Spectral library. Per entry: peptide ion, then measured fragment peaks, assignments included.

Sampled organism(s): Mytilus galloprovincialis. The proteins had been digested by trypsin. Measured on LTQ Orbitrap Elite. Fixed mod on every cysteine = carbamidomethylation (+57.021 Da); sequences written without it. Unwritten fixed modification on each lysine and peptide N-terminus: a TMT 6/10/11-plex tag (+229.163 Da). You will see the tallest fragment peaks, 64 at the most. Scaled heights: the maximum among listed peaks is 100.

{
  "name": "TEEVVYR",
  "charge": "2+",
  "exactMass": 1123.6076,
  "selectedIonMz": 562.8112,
  "moz": [112.087, 115.086, 116.071, 136.076, 158.092, 175.119, 185.103, 186.152, 188.160, 206.092, 230.170, 231.097, 251.247, 253.241, 253.254, 257.255, 259.093, 261.268, 295.321, 303.224, 321.155, 331.218, 333.616, 338.182, 358.161, 360.140, 362.995, 376.276, 383.463, 390.790, 394.721, 408.480, 412.207, 419.586, 426.735, 429.088, 437.250, 460.259, 505.600, 533.256, 536.318, 544.099, 589.303, 597.794, 644.336, 660.375, 665.359, 677.459, 688.371, 717.908, 759.447, 787.438, 794.404, 796.757, 837.028, 873.164, 892.780, 895.449, 903.209, 924.461, 949.466, 952.467, 966.487, 968.493],
  "i": [7, 5, 7, 38, 15, 44, 6, 4, 6, 5, 33, 6, 80, 78, 6, 83, 5, 83, 3, 3, 27, 6, 3, 7, 6, 8, 3, 5, 4, 4, 5, 4, 3, 4, 4, 6, 4, 10, 5, 4, 19, 4, 88, 5, 5, 26, 14, 5, 90, 4, 8, 28, 12, 6, 4, 6, 5, 26, 5, 8, 15, 10, 61, 100],
  "assignment": ["imm R-NH3", "", "", "imm Y", "y1-NH3", "y1", "", "", "", "", "intact tag", "", "", "", "", "", "", "", "", "a1", "y2-NH3", "b1", "", "y2", "internal EEV", "", "", "", "", "", "", "", "", "", "", "", "y3", "b2", "", "", "y4", "", "b3", "", "", "a4", "y5", "", "b4", "", "a5", "b5", "y6", "", "", "", "", "", "", "", "", "", "", ""]
}
Certainty: 99%

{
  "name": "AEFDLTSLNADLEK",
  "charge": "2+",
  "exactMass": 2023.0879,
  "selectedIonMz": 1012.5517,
  "moz": [120.081, 132.142, 188.160, 230.170, 253.242, 257.255, 261.269, 273.213, 301.208, 351.312, 376.276, 392.145, 402.255, 427.007, 430.250, 501.233, 505.319, 549.324, 577.318, 601.615, 618.403, 620.362, 691.348, 692.346, 733.429, 777.436, 784.304, 804.470, 805.430, 878.479, 885.148, 888.469, 891.604, 906.477, 918.513, 965.517, 975.496, 993.508, 1031.595, 1037.739, 1078.594, 1088.579, 1106.592, 1118.627, 1162.254, 1175.621, 1219.668, 1220.647, 1230.821, 1291.666, 1332.759, 1356.243, 1386.418, 1406.705, 1447.780, 1524.928, 1594.882, 1615.339, 1630.527, 1847.934, 1865.963, 1867.958, 1868.989, 1925.226],
  "i": [3, 4, 6, 72, 75, 77, 100, 11, 19, 4, 30, 3, 13, 3, 28, 4, 10, 10, 9, 3, 33, 5, 4, 87, 15, 4, 3, 13, 22, 7, 3, 5, 3, 23, 15, 4, 14, 21, 15, 3, 8, 3, 10, 18, 3, 4, 8, 21, 3, 5, 8, 3, 3, 22, 10, 3, 6, 4, 5, 5, 24, 10, 5, 5],
  "assignment": ["imm F", "", "", "intact tag", "", "", "", "a1", "b1", "", "y1", "internal EFD", "a2", "", "b2", "", "y2", "a3", "b3", "", "y3", "", "", "b4", "y4", "a5", "", "y5", "b5", "a6", "", "b6-H2O", "", "b6", "y6", "a7", "b7-H2O", "b7", "y7", "", "a8", "b8-H2O", "b8", "y8", "", "", "y9", "b9", "", "b10", "y10", "", "", "b11", "y11", "", "", "", "", "", "", "", "", ""]
}
Certainty: 99%

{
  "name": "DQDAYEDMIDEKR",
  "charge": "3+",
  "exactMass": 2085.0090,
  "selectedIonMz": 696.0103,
  "moz": [101.071, 102.055, 136.076, 144.102, 175.119, 187.145, 215.139, 224.393, 230.170, 251.248, 255.262, 257.255, 257.268, 259.275, 261.269, 345.198, 431.602, 433.297, 460.253, 473.257, 505.193, 588.286, 598.345, 616.352, 618.868, 659.320, 661.416, 679.658, 715.708, 716.419, 727.737, 738.265, 752.417, 759.418, 774.883, 794.390, 797.790, 805.457, 822.383, 854.821, 872.166, 903.575, 930.810, 931.455, 934.503, 938.477, 964.434, 1019.481, 1066.454, 1072.021, 1196.492, 1211.632, 1362.245, 1402.864, 1415.147, 1453.812, 1498.740, 1659.180, 1771.736, 1777.782, 1789.313, 1802.791, 1809.460, 1830.904],
  "i": [7, 9, 24, 10, 44, 12, 15, 7, 35, 100, 85, 76, 11, 44, 83, 14, 7, 10, 9, 9, 8, 40, 11, 27, 7, 32, 7, 7, 8, 15, 7, 7, 9, 15, 8, 9, 8, 13, 19, 8, 7, 8, 7, 28, 23, 19, 20, 11, 67, 10, 9, 12, 9, 11, 8, 13, 10, 15, 12, 16, 12, 12, 12, 12],
  "assignment": ["imm Q", "imm E", "imm Y", "", "y1", "", "", "", "intact tag", "", "", "", "", "", "", "b1", "", "", "", "b2", "", "b3", "", "", "", "b4", "y3", "", "", "", "", "", "", "y4-NH3", "", "a5", "", "", "b5", "", "", "", "", "", "", "", "", "", "b7", "", "", "", "", "", "", "", "y10", "", "", "", "", "", "", ""]
}
Certainty: 99%